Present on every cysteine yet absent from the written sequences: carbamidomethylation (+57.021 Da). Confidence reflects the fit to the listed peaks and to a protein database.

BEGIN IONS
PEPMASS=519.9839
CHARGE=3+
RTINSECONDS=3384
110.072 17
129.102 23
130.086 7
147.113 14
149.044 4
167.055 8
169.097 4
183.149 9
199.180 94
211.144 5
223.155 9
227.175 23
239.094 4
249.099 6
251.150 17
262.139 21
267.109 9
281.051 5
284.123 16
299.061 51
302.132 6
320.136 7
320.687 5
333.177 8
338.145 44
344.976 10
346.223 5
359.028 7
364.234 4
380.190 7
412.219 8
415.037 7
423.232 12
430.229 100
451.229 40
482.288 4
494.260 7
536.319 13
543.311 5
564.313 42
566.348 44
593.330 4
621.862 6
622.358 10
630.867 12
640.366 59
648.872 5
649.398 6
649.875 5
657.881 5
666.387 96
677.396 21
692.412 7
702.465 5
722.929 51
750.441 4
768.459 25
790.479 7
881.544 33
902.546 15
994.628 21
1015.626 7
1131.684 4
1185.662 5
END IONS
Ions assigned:
- y1 +K, 147.113
- y2 +D, 262.139
- y3 +A, 333.177
- y4 +P, 430.229
- y5 +L, 543.311
- y6 +P, 640.366
- y6^2, 320.687
- y7 +K, 768.459
- y8 +L, 881.544
- y9 +L, 994.628
- y10 +H, 1131.684
- y10^2, 566.348
- y11^2 +E, 630.867
- y12^2 +A, 666.387
- y13^2 +L, 722.929
- y13^3, 482.288
- b2 +LL, 227.175
- b5 +AEH, 564.313
- b6 +L, 677.396
- b7 +L, 790.479
- b9 +KP, 1015.626
- y1-H2O, 129.102
- y1-NH3, 130.086
- y4-H2O, 412.219
- y6-H2O, 622.358
- y11-H2O^2, 621.862
- a2, 199.180
- a5, 536.319
- a6, 649.398
- internal-PA, 169.097
- internal-PL-CO, 183.149
- internal-PL, 211.144
- internal-HL-CO, 223.155
- internal-EH-H2O, 249.099
- internal-HL, 251.150
- internal-EH, 267.109
- internal-PAD, 284.123
- internal-AEH-H2O, 320.136
- internal-AEH, 338.145
- internal-HLL, 364.234
- internal-EHL, 380.190
- internal-LAEH, 451.229
- internal-PLPAD, 494.260
- imm. H, 110.072
Match: LLAEHLLKPLPADK [99%]
Modified residues: none | Mass error: +0.5 ppm | Backbone bonds with an ion: 13 of 13 | Protein match: Glycolipid transfer protein (GLTP, Q9NZD2) | Position in protein: 3-16 | Organism: Homo sapiens | Precursor neutral mass: 1556.930 Da

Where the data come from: In terms of species, the sample is from Homo sapiens. The method of fragmentation was HCD.